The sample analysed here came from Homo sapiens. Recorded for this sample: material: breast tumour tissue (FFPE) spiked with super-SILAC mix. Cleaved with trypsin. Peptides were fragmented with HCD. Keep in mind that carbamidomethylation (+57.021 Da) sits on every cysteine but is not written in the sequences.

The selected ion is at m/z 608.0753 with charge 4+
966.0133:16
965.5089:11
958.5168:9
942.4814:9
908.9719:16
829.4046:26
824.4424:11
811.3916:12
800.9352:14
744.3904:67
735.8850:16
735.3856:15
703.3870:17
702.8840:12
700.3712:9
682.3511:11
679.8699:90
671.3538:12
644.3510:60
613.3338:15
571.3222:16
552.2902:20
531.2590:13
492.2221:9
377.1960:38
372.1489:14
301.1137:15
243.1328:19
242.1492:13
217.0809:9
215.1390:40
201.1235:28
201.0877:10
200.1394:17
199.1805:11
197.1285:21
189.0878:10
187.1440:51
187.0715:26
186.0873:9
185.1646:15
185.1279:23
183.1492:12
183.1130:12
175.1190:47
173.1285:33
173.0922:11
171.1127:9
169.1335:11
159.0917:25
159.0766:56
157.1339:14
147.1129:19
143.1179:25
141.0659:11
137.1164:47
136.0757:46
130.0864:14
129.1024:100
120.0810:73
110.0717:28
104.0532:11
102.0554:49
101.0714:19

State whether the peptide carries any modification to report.
No, there is none to report.

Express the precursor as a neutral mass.
A neutral mass of 2428.272 Da follows from (m/z − 1.00728) × 4.

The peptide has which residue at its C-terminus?
That is arginine (R).

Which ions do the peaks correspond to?
175.1190 [y1 +R], 377.1960 [y3 +MA], 492.2221 [y4 +D], 552.2902 [y9(2+)], 644.3510 [y11(2+) +AL], 679.8699 [y12(2+) +A], 744.3904 [y13(2+) +E], 800.9352 [y14(2+) +L], 908.9719 [y16(2+) +SE], 965.5089 [y17(2+) +L], 187.0715 [b2 +DA], 301.1137 [b3 +N], 372.1489 [b4 +A], 613.3338 [b6 +KL], 829.4046 [b8 +SE], 942.4814 [b9 +L], 671.3538 [y12-NH3(2+)], 735.3856 [y13-H2O(2+)], 682.3511 [b7-H2O], 811.3916 [b8-H2O], 159.0766 [a2], 101.0714 [immonium Q], 102.0554 [immonium E], 104.0532 [immonium M], 735.8850 [y13-H2O(2+) 13C], 966.0133 [y17(2+) 13C]

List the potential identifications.
DANAKLSELEAALQRAKQDMAR, probability 0.99

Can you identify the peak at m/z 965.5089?
The annotation at m/z 965.5089 is y17(2+), which stands for the last 17 residues (LSELEAALQRAKQDMAR), charge 2+.

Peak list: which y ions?
y1, y3, y4, y9, y11, y12, y13, y14, y16 and y17.

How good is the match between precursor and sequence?
With a calculated m/z of 608.0696, the error comes to +9.4 ppm.

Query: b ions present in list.
b2, b3, b4, b6, b8 and b9.